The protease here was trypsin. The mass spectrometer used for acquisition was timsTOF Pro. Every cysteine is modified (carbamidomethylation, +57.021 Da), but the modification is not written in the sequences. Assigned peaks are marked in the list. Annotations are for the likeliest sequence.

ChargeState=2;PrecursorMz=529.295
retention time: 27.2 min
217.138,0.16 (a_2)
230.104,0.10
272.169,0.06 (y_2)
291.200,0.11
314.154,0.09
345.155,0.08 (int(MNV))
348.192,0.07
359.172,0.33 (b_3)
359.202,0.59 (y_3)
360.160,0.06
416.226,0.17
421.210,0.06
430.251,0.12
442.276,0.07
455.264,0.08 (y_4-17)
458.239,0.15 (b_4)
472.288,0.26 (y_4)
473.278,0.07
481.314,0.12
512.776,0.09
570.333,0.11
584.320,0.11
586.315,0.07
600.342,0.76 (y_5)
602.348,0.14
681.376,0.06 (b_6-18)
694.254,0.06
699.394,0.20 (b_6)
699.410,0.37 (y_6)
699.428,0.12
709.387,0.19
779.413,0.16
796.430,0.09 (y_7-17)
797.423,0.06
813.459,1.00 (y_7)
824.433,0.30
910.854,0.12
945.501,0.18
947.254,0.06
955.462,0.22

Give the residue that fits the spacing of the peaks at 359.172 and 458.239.
Gap 99.067: valine (V), residue mass 99.068.

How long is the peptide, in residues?
Length: 9 residues.

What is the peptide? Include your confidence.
{"LMNVQISPR": "secure, 99%"}

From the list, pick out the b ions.
b3, b4 and b6.